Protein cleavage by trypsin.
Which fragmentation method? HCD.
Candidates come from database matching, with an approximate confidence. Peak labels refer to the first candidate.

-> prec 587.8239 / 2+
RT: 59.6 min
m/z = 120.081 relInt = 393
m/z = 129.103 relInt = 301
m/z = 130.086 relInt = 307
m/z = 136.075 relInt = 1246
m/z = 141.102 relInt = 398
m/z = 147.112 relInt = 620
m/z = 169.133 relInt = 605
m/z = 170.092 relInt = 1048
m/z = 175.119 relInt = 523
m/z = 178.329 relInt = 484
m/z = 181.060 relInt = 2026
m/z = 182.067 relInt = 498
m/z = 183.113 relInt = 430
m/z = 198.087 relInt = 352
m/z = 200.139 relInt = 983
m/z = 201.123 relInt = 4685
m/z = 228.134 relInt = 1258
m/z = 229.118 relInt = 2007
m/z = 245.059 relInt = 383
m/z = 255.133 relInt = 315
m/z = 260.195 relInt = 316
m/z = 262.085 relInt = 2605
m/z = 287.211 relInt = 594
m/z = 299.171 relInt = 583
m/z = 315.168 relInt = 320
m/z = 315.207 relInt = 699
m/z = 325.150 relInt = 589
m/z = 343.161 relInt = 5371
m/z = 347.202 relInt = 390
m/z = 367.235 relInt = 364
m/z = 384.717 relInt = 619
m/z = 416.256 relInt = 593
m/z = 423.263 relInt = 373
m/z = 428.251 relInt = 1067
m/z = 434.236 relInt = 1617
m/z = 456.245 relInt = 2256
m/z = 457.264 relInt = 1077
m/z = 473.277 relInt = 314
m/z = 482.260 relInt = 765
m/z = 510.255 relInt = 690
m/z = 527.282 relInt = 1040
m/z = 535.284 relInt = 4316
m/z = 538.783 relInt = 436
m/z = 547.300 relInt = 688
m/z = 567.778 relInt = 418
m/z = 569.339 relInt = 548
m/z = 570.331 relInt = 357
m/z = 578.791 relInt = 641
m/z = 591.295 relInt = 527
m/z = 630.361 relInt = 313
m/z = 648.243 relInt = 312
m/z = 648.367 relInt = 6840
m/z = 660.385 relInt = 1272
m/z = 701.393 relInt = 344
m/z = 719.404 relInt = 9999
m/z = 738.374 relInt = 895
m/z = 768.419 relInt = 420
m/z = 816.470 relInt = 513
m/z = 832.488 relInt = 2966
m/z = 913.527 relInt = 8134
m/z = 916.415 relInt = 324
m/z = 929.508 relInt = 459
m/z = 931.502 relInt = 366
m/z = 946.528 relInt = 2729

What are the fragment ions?
y1 +R (175.119) | y3 +AT (347.202) | y4 +S (434.236) | y5 +T (535.284) | y6 +L (648.367) | y7 +A (719.404) | y8 +L (832.488) | y9 +N (946.528) | b2 +DL (229.118) | b3 +N (343.161) | b4 +L (456.245) | b5 +A (527.282) | y6-H2O (630.361) | y7-H2O (701.393) | y9-NH3 (929.508) | b3-H2O (325.150) | b5-NH3 (510.255) | a2 (201.123) | a3 (315.168) | a4 (428.251) | LN-CO internal (200.139) | LN internal (228.134) | NLA internal (299.171)

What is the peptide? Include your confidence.
DLNLALTSATR, near certain

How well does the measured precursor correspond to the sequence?
The calculated m/z comes out at 587.8250, for an error of -1.8 ppm.

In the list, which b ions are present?
b2, b3, b4 and b5.